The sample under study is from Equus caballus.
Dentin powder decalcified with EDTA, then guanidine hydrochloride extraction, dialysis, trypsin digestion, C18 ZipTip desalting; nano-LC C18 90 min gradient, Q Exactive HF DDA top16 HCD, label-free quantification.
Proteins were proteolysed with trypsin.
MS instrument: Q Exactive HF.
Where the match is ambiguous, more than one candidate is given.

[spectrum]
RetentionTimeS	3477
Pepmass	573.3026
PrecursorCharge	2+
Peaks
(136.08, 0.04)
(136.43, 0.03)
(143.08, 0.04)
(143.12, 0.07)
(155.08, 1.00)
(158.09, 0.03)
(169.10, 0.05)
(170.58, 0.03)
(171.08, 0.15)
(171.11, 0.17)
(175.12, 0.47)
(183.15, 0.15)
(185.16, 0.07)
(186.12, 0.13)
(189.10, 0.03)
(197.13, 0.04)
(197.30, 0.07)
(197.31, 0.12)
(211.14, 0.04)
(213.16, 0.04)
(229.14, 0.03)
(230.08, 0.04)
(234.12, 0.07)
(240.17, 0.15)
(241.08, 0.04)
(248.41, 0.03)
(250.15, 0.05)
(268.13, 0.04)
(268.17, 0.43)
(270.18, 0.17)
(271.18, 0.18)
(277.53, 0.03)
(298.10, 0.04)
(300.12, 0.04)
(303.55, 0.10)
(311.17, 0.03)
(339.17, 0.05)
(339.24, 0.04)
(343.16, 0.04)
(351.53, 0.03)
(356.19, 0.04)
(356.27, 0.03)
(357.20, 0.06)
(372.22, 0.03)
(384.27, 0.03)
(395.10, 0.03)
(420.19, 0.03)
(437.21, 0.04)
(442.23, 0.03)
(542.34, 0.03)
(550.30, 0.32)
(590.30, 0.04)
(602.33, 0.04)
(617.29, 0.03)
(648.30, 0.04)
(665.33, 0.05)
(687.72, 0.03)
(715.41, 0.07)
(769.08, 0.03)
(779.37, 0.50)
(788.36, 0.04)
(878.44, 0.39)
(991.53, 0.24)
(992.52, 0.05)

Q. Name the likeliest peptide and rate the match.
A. GPLVNDLFDR [0.99]

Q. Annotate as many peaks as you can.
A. b2 at 155.08, y1-NH3 at 158.09, y1 at 175.12, int. PL-CO at 183.15, int. LV-CO at 185.16, int. PL at 211.14, int. LV at 213.16, int. ND at 230.08, a3 at 240.17, b3-H2O at 250.15, b3 at 268.17, int. NDL at 343.16, y3-NH3 at 420.19, y3 at 437.21, int. LVND at 442.23, y4 at 550.30, y5-NH3 at 648.30, y5 at 665.33, y6 at 779.37, y7 at 878.44, y8 at 991.53